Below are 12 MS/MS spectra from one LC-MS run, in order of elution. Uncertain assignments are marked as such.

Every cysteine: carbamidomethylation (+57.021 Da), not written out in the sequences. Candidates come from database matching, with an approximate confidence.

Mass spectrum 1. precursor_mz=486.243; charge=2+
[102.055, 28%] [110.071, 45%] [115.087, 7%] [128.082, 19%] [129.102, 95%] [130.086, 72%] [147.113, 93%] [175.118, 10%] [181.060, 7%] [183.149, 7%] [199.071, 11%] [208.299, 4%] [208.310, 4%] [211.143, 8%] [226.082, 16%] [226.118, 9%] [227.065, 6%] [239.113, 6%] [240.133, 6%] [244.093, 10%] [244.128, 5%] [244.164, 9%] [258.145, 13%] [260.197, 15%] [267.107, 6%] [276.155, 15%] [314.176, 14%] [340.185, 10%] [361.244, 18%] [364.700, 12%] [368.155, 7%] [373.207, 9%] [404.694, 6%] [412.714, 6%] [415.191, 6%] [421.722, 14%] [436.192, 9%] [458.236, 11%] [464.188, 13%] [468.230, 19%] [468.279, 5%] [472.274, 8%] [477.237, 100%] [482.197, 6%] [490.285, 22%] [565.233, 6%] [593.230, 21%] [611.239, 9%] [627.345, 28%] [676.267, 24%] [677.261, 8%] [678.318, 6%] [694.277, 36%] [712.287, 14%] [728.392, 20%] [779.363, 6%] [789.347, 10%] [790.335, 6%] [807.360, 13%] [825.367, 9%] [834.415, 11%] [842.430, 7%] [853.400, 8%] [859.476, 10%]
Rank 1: TENHTLEK (50%) or TENTHLEK (5%)
Two adjacent residues could be the other way round.
Fragment ions, assuming the first:
y1+ +K: 147.113
y2+ +E: 276.155
y4+ +TL: 490.285
y5+ +H: 627.345
y5++: 314.176
b4+: 482.197
b7+ +TLE: 825.367
y1-H2O+: 129.102
y1-NH3+: 130.086
y2-H2O+: 258.145
y4-H2O+: 472.274
y7-NH3+: 853.400
b4-H2O+: 464.188
b5-H2O+: 565.233
b6-H2O+: 678.318
b7-H2O+: 807.360
parent-H2O++: 477.237
internal EN-H2O: 226.082
internal HT: 239.113
internal EN: 244.093
imm. E: 102.055
imm. H: 110.071

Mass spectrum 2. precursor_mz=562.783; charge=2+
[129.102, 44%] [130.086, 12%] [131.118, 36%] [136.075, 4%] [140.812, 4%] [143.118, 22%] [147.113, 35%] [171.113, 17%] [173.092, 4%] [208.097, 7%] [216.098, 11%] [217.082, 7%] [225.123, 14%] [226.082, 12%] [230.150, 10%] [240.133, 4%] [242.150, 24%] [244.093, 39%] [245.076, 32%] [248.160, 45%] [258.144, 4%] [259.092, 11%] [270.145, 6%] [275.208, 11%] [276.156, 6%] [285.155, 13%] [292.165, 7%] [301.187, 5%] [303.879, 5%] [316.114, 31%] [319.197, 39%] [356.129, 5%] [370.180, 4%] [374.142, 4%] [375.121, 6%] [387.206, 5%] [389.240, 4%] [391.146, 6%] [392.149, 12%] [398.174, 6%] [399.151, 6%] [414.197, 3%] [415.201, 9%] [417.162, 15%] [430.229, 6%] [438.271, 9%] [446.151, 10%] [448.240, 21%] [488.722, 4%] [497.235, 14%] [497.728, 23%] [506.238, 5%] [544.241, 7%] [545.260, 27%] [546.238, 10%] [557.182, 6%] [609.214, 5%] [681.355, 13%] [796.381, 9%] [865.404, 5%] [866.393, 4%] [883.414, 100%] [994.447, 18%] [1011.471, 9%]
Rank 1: LQSDNEYKK (99%)
Fragment ions:
y1+ +K: 147.113
y2+ +K: 275.208
y3+ +Y: 438.271
y5+ +NE: 681.355
y6+ +D: 796.381
y7+ +S: 883.414
y8+ +Q: 1011.471
y8++: 506.238
b2+ +LQ: 242.150
y1-H2O+: 129.102
y1-NH3+: 130.086
y7-H2O+: 865.404
y7-NH3+: 866.393
y8-NH3+: 994.447
y8-H2O++: 497.235
y8-NH3++: 497.728
b2-NH3+: 225.123
a3+: 301.187
internal SDNE: 446.151
imm. Y: 136.075

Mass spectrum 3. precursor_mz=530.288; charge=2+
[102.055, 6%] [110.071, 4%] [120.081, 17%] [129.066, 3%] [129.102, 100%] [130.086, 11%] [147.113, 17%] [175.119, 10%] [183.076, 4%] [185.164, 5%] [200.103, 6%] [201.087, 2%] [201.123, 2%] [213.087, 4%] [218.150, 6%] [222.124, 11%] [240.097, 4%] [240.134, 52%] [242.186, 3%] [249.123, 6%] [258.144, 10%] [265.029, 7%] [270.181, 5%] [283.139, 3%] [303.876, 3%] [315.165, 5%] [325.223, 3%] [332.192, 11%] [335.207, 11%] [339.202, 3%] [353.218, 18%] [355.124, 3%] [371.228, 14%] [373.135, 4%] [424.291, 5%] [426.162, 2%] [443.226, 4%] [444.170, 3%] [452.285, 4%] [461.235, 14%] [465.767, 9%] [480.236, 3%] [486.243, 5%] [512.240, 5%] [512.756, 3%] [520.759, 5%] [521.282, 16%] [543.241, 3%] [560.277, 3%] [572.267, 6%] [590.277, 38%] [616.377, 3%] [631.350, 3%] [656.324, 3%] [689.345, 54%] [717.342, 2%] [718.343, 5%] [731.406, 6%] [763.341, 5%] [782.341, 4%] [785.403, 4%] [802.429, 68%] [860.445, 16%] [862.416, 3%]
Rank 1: EKLVEENAK (99%)
Fragment ions:
y1+ +K: 147.113
y2+ +A: 218.150
y3+ +N: 332.192
y4+ +E: 461.235
y5+ +E: 590.277
y6+ +V: 689.345
y7+ +L: 802.429
y8++ +K: 465.767
b2+ +EK: 258.144
b3+ +L: 371.228
y1-H2O+: 129.102
y1-NH3+: 130.086
y2-NH3+: 201.123
y3-NH3+: 315.165
y4-H2O+: 443.226
y5-H2O+: 572.267
y7-NH3+: 785.403
b2-H2O+: 240.134
b3-H2O+: 353.218
b4-H2O+: 452.285
a1+: 102.055
parent-H2O++: 521.282
internal KL: 242.186
internal EEN-H2O: 355.124
internal EEN: 373.135
internal EENA: 444.170

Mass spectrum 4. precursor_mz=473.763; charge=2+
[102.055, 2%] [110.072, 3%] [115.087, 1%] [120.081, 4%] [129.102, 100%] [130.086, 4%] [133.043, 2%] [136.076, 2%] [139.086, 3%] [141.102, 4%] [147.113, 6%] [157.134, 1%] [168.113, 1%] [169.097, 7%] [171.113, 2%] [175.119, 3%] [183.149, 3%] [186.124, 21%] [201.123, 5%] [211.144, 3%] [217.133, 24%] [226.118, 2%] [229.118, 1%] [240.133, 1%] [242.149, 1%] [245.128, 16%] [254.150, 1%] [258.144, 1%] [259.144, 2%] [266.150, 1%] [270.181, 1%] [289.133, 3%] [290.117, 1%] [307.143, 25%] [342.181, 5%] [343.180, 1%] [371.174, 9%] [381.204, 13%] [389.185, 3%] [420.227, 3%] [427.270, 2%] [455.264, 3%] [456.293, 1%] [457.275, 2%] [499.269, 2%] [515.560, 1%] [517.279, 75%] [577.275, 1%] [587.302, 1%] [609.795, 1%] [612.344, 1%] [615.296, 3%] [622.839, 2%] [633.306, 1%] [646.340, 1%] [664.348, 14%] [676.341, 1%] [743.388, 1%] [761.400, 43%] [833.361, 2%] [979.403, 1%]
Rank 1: GKPFPICK (99%)
Fragment ions:
y1+ +K: 147.113
y2+ +C: 307.143
y3+ +I: 420.227
y4+ +P: 517.279
y4++: 259.144
y5+ +F: 664.348
y6+ +P: 761.400
y6++: 381.204
b2+ +GK: 186.124
y1-H2O+: 129.102
y1-NH3+: 130.086
y2-H2O+: 289.133
y2-NH3+: 290.117
y4-H2O+: 499.269
b2-H2O+: 168.113
b2-NH3+: 169.097
b3-NH3+: 266.150
internal PI-CO: 183.149
internal PI: 211.144
internal PF-CO: 217.133
internal PF: 245.128
internal PFP: 342.181
internal PIC: 371.174
internal PFPI: 455.264
internal PFPIC: 615.296
imm. F: 120.081
imm. C(cam): 133.043

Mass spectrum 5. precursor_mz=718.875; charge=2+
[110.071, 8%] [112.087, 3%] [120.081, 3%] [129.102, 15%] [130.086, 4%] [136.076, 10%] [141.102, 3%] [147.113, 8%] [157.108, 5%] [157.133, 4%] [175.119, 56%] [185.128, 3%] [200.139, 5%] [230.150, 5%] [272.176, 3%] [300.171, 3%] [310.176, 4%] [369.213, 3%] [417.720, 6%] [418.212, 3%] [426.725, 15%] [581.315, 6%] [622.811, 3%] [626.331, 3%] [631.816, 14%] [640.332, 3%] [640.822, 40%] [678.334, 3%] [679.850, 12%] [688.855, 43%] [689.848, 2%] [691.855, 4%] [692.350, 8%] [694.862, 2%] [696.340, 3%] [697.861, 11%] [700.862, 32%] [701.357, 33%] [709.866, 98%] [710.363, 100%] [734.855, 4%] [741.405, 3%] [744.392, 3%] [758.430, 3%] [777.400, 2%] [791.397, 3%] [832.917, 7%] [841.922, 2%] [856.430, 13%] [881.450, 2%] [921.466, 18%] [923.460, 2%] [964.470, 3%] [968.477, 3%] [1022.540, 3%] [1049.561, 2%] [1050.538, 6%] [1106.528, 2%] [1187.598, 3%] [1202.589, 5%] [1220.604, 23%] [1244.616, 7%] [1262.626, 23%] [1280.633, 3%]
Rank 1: LWGIDRDSYRR (95%)
Fragment ions:
y1+ +R: 175.119
y4+ +SYR: 581.315
y5+ +D: 696.340
y6++ +R: 426.725
b2+ +LW: 300.171
b6+: 741.405
b7+ +D: 856.430
b9+ +SY: 1106.528
b10+ +R: 1262.626
b10++: 631.816
y1-H2O+: 157.108
y5-H2O+: 678.334
y6-H2O++: 417.720
y6-NH3++: 418.212
b10-H2O+: 1244.616
b10-H2O++: 622.811
a2+: 272.176
parent-H2O++: 709.866
parent-NH3++: 710.363
imm. R-NH3: 112.087
imm. Y: 136.076

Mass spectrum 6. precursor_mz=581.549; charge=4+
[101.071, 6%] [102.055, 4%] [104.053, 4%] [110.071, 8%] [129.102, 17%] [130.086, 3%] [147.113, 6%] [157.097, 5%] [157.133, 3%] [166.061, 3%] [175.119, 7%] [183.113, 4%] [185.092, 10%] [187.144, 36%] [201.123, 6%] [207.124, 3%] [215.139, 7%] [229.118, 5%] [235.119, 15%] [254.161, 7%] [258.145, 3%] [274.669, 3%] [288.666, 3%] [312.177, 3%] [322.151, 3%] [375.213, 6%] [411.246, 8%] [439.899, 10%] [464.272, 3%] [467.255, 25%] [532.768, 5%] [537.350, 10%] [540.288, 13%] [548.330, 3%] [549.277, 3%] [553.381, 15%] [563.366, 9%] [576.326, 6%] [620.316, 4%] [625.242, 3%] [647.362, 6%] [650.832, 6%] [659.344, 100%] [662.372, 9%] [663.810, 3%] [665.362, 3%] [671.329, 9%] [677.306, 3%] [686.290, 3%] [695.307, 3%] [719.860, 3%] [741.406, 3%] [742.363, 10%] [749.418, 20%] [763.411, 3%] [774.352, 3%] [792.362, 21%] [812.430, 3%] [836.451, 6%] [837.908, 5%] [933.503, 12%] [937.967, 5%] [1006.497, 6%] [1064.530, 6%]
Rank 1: TLPHSLGGAGDPRPPQAMEVHR (99%)
Fragment ions:
y1+ +R: 175.119
y2+ +H: 312.177
y3+ +V: 411.246
y4+ +E: 540.288
y5+ +M: 671.329
y6+ +A: 742.363
y9+ +PPQ: 1064.530
y9++: 532.768
y11++ +PR: 659.344
y11+++: 439.899
y16++: 837.908
y18++ +SL: 937.967
b2+ +TL: 215.139
b8+: 763.411
b11+ +AGD: 1006.497
y11-NH3++: 650.832
a2+: 187.144
internal SL-H2O: 183.113
internal SL: 201.123
internal PH-CO: 207.124
internal EV: 229.118
internal PH: 235.119
internal PR: 254.161
internal SLG: 258.145
internal PHS: 322.151
internal PHSLGG: 549.277
internal PRPPQ: 576.326
internal PRPPQA: 647.362
imm. Q: 101.071
imm. E: 102.055
imm. M: 104.053
imm. H: 110.071

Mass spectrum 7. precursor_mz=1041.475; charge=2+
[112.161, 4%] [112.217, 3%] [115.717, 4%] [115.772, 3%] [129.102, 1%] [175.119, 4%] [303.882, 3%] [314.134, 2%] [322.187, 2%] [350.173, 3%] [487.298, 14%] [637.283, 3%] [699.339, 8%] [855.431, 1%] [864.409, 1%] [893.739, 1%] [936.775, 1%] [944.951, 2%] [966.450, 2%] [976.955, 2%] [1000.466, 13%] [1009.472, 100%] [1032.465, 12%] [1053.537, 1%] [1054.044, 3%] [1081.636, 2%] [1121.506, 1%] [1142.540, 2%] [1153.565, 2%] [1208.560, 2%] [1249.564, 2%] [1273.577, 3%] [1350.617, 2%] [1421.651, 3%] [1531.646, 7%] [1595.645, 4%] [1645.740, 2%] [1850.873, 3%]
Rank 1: EREM[+15.9949]VATQQEMMDAQLR (99%)
Fragment ions:
y1+ +R: 175.119
y4+ +AQL: 487.298
y7+ +MMD: 864.409
y9+ +QE: 1121.506
y10+ +Q: 1249.564
y11+ +T: 1350.617
y12+ +A: 1421.651
y16++: 976.955
b13+: 1595.645
y16-CH4SO++: 944.951
b13-CH4SO+: 1531.646
parent-CH4SO++: 1009.472
parent-H2O++: 1032.465

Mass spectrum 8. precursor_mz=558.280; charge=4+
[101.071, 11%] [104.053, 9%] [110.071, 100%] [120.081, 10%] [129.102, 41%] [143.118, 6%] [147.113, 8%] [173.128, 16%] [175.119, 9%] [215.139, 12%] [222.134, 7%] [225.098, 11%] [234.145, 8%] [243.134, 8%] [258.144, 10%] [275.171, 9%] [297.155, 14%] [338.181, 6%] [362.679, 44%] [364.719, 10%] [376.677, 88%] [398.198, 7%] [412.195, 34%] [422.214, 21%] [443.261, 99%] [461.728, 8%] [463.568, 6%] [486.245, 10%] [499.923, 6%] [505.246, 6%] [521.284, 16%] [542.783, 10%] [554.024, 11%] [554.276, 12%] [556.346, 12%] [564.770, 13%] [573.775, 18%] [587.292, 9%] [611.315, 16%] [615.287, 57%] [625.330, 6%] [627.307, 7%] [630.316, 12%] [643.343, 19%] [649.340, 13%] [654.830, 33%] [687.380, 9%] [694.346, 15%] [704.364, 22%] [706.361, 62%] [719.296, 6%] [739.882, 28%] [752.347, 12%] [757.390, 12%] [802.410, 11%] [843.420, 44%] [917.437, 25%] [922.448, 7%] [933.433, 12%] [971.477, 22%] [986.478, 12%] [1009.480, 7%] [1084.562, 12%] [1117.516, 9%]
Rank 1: [-17.0265]-QRAFEHAVSHLQHGQFQAR (99%)
Fragment ions:
y1+ +R: 175.119
y4+ +FQA: 521.284
y5+ +Q: 649.340
y6+ +G: 706.361
y7+ +H: 843.420
y7++: 422.214
y8+ +Q: 971.477
y9+ +L: 1084.562
y9++: 542.783
y10++ +H: 611.315
y11++ +S: 654.830
y12++ +V: 704.364
y13++ +A: 739.882
b4+: 486.245
b5+ +E: 615.287
b6+ +H: 752.347
b6++: 376.677
b7++ +A: 412.195
b8+ +V: 922.448
b8++: 461.728
b9+ +S: 1009.480
b9++: 505.246
b10++ +H: 573.775
b11++ +L: 630.316
b12++ +Q: 694.346
b10-H2O++: 564.770
a5+: 587.292
parent-NH3++++: 554.024
internal SH: 225.098
internal AVS: 258.144
internal SHL: 338.181
imm. Q: 101.071
imm. H: 110.071
imm. F: 120.081
parent-NH3++++ 13C: 554.276

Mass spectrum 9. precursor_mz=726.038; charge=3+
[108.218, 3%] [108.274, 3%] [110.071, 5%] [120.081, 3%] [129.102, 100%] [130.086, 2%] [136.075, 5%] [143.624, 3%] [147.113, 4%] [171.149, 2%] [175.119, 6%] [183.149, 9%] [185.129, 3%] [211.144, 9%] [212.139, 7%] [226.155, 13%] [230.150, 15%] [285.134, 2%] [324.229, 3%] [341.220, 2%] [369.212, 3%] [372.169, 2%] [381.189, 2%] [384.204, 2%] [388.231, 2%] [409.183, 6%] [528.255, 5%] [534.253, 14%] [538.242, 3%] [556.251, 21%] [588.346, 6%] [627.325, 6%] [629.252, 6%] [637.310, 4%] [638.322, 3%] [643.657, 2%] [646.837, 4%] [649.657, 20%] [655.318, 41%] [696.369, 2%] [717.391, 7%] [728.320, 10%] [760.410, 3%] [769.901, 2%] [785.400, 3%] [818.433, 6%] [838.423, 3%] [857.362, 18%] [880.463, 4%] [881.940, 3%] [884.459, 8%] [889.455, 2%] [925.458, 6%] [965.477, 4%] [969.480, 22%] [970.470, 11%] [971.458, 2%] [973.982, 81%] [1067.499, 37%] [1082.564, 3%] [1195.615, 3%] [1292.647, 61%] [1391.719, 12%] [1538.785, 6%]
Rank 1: TKPSSHFVPKPIEVCMYR (99%)
Fragment ions:
y1+ +R: 175.119
y4+ +CMY: 629.252
y5+ +V: 728.320
y6+ +E: 857.362
y8+ +PI: 1067.499
y8++: 534.253
y10+ +PK: 1292.647
y11+ +V: 1391.719
y12+ +F: 1538.785
y12++: 769.901
y13++ +H: 838.423
y14++ +S: 881.940
y15++ +S: 925.458
y16++ +P: 973.982
y16+++: 649.657
b2+ +TK: 230.150
b6+: 638.322
b7+ +F: 785.400
b8+ +V: 884.459
y16-NH3++: 965.477
b2-H2O+: 212.139
internal PI-CO: 183.149
internal PI: 211.144
internal KP: 226.155
internal HF: 285.134
internal SHF: 372.169
internal HFV: 384.204
internal PSSH: 409.183
internal PSSHF: 556.251
internal PSSHFV: 655.318
imm. H: 110.071
imm. F: 120.081
imm. Y: 136.075

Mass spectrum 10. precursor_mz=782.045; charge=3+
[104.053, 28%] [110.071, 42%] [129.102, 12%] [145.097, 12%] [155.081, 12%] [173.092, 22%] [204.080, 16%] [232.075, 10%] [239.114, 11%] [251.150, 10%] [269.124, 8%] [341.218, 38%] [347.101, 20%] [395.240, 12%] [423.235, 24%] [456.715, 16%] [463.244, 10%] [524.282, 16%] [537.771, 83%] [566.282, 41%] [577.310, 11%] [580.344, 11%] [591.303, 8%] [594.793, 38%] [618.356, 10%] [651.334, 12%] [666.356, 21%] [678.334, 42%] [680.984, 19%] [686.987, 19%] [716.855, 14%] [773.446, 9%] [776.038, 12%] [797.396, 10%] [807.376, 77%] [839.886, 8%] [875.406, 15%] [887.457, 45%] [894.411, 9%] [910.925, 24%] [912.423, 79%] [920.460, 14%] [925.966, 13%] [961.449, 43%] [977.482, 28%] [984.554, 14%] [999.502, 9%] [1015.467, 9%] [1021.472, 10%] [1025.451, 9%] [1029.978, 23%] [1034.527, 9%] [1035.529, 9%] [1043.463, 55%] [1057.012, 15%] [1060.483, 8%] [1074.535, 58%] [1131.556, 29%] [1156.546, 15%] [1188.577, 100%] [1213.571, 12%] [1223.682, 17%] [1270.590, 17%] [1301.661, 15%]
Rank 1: TAIHTAAMDMLGGPGIESQCRK (99%)
Fragment ions:
y3+ +CRK: 463.244
y4+ +Q: 591.303
y5+ +S: 678.334
y6+ +E: 807.376
y7+ +I: 920.460
y8+ +G: 977.482
y9+ +P: 1074.535
y9++: 537.771
y10+ +G: 1131.556
y10++: 566.282
y11+ +G: 1188.577
y11++: 594.793
y12+ +L: 1301.661
y12++: 651.334
y13++ +M: 716.855
y15++ +MD: 839.886
y16++ +A: 875.406
y17++ +A: 910.925
y18++ +T: 961.449
y19++ +H: 1029.978
y19+++: 686.987
b2+ +TA: 173.092
b4+ +IH: 423.235
b5+ +T: 524.282
b7+ +AA: 666.356
b8+ +M: 797.396
b9+ +D: 912.423
b9++: 456.715
b10+ +M: 1043.463
b11+ +L: 1156.546
b12+ +G: 1213.571
b13+ +G: 1270.590
y1-H2O+: 129.102
b2-H2O+: 155.081
b6-H2O+: 577.310
b9-H2O+: 894.411
b10-H2O+: 1025.451
a2+: 145.097
a4+: 395.240
a10+: 1015.467
parent-H2O+++: 776.038
internal HT: 239.114
internal IH: 251.150
internal GGPG: 269.124
imm. M: 104.053
imm. H: 110.071

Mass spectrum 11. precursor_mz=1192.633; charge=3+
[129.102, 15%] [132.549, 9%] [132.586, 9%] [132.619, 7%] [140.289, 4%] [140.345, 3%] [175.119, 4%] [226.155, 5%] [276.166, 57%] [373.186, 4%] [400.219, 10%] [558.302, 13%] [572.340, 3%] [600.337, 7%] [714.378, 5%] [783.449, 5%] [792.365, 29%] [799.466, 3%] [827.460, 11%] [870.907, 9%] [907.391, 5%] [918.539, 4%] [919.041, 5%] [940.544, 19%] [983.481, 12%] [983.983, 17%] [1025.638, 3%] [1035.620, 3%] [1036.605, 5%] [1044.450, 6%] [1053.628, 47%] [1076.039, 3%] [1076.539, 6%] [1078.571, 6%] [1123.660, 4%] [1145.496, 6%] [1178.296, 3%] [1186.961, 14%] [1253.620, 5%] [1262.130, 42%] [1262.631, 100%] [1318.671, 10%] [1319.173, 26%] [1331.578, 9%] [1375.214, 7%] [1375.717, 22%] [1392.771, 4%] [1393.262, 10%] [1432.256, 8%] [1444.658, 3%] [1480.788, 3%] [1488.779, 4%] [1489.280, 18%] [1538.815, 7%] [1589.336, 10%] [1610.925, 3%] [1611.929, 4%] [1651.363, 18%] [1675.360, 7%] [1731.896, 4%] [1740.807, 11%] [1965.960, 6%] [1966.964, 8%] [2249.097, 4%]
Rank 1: KVGDTVNLLIPFQGKPKPQAIWTHDGCALDTR (99%)
Fragment ions:
y1+ +R: 175.119
y2+ +T: 276.166
y7+: 792.365
y8+ +D: 907.391
y9+ +H: 1044.450
y10+ +T: 1145.496
y11+ +W: 1331.578
y12+ +I: 1444.658
y15+ +PQA: 1740.807
y15++: 870.907
y17+ +PK: 1965.960
y17++: 983.481
y19++ +GK: 1076.039
y22++ +PFQ: 1262.130
y23++ +I: 1318.671
y24++ +L: 1375.214
y26++ +NL: 1488.779
b4+: 400.219
b6+ +TV: 600.337
b7+ +N: 714.378
b8+ +L: 827.460
b9+ +L: 940.544
b10+ +I: 1053.628
b15+: 1610.925
b17++ +PK: 918.539
b25++: 1392.771
y3-H2O+: 373.186
y22-NH3++: 1253.620
b10-H2O+: 1035.620
b10-NH3+: 1036.605
a6+: 572.340
a8+: 799.466
a10+: 1025.638
parent-NH3+++: 1186.961
internal KP: 226.155
internal PFQGK: 558.302
b17++ 13C: 919.041
y17++ 13C: 983.983
y19++ 13C: 1076.539
y22++ 13C: 1262.631
y23++ 13C: 1319.173
b25++ 13C: 1393.262
b15+ 13C: 1611.929
y17+ 13C: 1966.964

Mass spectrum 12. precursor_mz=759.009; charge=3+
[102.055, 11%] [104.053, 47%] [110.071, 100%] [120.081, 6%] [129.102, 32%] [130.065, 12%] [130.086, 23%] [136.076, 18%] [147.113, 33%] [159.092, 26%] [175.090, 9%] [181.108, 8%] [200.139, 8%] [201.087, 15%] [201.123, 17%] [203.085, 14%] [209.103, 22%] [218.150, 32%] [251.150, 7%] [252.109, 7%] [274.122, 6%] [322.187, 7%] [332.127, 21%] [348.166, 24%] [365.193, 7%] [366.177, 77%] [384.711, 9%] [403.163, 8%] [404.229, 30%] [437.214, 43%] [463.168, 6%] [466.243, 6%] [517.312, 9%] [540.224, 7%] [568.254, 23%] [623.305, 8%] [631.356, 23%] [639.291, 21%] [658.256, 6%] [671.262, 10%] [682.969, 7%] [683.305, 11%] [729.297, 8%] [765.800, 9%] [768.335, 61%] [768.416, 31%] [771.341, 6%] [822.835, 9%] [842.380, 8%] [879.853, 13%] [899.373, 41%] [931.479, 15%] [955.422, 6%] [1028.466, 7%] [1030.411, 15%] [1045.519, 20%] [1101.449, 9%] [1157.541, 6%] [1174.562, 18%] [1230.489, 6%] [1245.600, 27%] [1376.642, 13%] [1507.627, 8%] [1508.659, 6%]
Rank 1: DLHAMAEMMAENYHNIWAK (99%)
Fragment ions:
y1+ +K: 147.113
y2+ +A: 218.150
y3+ +W: 404.229
y4+ +I: 517.312
y5+ +N: 631.356
y6+ +H: 768.416
y6++: 384.711
y7+ +Y: 931.479
y7++: 466.243
y8+ +N: 1045.519
y9+ +E: 1174.562
y10+ +A: 1245.600
y10++: 623.305
y11+ +M: 1376.642
y16++: 955.422
y17+++ +H: 682.969
b3+ +DLH: 366.177
b4+ +A: 437.214
b5+ +M: 568.254
b6+ +A: 639.291
b7+ +E: 768.335
b8+ +M: 899.373
b9+ +M: 1030.411
b10+ +A: 1101.449
b11+ +E: 1230.489
b14++ +NYH: 822.835
b15++ +N: 879.853
y1-H2O+: 129.102
y1-NH3+: 130.086
y2-H2O+: 200.139
y9-NH3+: 1157.541
b3-H2O+: 348.166
a2+: 201.123
internal AM-CO: 175.090
internal HA-CO: 181.108
internal AE: 201.087
internal AM: 203.085
internal HA: 209.103
internal LH: 251.150
internal HN: 252.109
internal AMA: 274.122
internal LHA: 322.187
internal MAE: 332.127
internal HNI: 365.193
internal AMAE: 403.163
internal MAEM: 463.168
imm. E: 102.055
imm. M: 104.053
imm. H: 110.071
imm. Y: 136.076
imm. W: 159.092
y17+++ 13C: 683.305

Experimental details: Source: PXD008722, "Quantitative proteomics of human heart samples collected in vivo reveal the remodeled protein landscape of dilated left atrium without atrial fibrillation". Biological source: Homo sapiens. Experimental condition: material: right atrium biopsy; clinical group: mitral valve regurgitation; fraction: 5. Protein digestion was performed with trypsin. Instrument: Q Exactive; fragmentation: HCD.